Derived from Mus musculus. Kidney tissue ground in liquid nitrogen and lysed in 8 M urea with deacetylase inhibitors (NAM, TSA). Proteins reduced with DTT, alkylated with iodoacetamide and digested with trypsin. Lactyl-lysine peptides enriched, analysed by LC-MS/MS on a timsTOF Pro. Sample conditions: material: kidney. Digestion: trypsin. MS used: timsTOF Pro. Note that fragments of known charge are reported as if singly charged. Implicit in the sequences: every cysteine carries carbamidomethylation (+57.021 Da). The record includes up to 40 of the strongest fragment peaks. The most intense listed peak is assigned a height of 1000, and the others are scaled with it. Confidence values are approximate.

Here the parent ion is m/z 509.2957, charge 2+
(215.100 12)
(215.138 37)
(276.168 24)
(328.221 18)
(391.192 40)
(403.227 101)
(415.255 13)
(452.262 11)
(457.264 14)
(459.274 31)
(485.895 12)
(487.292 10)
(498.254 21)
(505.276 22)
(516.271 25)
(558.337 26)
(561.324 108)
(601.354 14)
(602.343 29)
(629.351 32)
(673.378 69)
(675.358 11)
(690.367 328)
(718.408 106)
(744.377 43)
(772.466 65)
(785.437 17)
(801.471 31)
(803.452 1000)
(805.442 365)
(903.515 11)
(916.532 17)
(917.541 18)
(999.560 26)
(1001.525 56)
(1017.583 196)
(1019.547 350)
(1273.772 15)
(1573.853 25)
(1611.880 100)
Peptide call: TLLEEK[+86.0368]AK
How sure: leaning, 75%
Could also be: TLLEEKAK[+86.0368] (doubtful, 15%)
Localization is not certain.
Source protein: GrpE protein homolog 1, mitochondrial (Grpel1, Q99LP6)
Location: 59-66
Organism: Mus musculus
Fragment assignments, taking the likeliest candidate: 215.138 (b2+), 328.221 (b3+), 415.255 (y3-NH3+), 457.264 (b4+), 561.324 (y4+), 690.367 (y5+), 785.437 (y6-H2O+), 803.452 (y6+), 916.532 (y7+), 917.541 (y7+ isotope), 1017.583 (p+)